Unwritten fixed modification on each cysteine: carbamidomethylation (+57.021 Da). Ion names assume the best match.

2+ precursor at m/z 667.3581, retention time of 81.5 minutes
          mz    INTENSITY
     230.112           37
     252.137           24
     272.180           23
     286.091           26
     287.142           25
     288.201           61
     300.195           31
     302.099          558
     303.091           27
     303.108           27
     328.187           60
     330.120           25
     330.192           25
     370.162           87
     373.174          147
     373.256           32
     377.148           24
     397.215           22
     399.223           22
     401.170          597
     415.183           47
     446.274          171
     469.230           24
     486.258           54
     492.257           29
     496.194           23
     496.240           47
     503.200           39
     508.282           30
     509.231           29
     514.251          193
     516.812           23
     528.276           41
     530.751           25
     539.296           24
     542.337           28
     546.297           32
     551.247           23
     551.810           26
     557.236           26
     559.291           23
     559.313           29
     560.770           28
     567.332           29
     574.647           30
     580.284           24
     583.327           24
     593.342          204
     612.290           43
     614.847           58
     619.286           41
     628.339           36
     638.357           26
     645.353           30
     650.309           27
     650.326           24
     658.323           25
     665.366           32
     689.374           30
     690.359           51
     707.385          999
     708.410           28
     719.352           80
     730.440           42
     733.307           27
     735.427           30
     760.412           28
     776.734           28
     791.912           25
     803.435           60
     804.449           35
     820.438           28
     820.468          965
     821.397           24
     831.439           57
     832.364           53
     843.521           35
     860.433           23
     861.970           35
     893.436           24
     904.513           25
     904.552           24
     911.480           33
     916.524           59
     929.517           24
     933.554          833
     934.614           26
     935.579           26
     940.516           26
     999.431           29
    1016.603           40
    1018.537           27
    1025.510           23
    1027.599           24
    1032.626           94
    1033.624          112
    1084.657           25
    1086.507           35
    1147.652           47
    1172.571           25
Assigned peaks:
| m/z | ion |
|---|---|
| 288.201 | y2 +LR |
| 446.274 | y4 +AS |
| 593.342 | y5 +F |
| 707.385 | y6 +N |
| 820.468 | y7 +I |
| 933.554 | y8 +L |
| 1032.626 | y9 +V |
| 516.812 | y9++ |
| 1147.652 | y10 +D |
| 302.099 | b3 +DAD |
| 401.170 | b4 +V |
| 514.251 | b5 +L |
| 689.374 | y6-H2O |
| 690.359 | y6-NH3 |
| 803.435 | y7-NH3 |
| 916.524 | y8-NH3 |
| 496.240 | b5-H2O |
| 373.174 | a4 |
| 486.258 | a5 |
| 328.187 | int. DVL |
| 399.223 | int. ADVL |
| 1033.624 | y9 M+1 |
Match: DADVLINFASLR
Assignment confidence: firm, 99%
Competing matches: -
Mods: none | Precursor error: -1.6 ppm | Cleavages seen: 8 of 11 | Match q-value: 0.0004 | Cleavage: one end was not made by the enzyme

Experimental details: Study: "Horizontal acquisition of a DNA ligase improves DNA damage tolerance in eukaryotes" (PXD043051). The origin of the sample is Adineta vaga. Sample conditions: material: whole animal soluble protein extract. Proteins were proteolysed with trypsin. Data were collected on timsTOF Pro.